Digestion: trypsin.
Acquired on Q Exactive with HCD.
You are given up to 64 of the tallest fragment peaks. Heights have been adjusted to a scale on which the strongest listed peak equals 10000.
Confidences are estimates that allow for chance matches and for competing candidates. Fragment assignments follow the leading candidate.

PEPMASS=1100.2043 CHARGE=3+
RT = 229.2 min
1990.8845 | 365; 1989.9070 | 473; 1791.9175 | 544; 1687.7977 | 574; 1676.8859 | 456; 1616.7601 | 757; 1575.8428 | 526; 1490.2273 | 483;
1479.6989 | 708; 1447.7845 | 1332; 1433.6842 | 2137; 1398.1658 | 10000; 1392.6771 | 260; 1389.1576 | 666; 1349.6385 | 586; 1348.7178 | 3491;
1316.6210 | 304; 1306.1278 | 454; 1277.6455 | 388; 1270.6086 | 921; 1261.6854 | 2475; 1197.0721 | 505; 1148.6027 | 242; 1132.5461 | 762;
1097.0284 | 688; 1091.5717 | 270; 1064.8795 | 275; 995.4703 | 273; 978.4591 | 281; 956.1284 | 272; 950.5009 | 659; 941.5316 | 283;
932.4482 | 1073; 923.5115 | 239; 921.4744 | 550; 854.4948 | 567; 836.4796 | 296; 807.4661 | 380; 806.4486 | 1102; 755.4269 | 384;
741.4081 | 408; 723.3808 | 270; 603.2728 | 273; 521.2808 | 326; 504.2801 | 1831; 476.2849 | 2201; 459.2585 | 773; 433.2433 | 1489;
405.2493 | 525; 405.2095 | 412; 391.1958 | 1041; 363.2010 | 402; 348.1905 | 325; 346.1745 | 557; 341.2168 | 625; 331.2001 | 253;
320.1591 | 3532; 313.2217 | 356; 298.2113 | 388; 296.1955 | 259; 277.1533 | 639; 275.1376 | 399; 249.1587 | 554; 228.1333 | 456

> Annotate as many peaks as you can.
y4 (521.2808), y7 (806.4486), y8 (921.4744), y10 (1148.6027), y11 (1277.6455), y12 (1392.6771), y13 (1479.6989), y14 (1616.7601), y15 (1687.7977), y20++ (1097.0284), y21++ (1132.5461), y22++ (1197.0721), y23++ (1270.6086), y24++ (1306.1278), y25++ (1349.6385), y26++ (1398.1658), y27++ (1433.6842), y28++ (1490.2273), b3 (320.1591), b4 (433.2433), b5 (504.2801), y26-H2O++ (1389.1576), a4 (405.2493), a5 (476.2849), int(NI) (228.1333), int(YL-CO) (249.1587), int(YL) (277.1533), int(YLA) (348.1905), int(PSAFEA) (603.2728)

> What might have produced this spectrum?
GVYLAPSAFEAGFTSLAHSDENIDATIQAFR - firm, 99%

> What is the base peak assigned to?
Peak m/z 1398.1658 -> y26++: the last 26 residues (PSAFEAGFTSLAHSDENIDATIQAFR), charge 2+.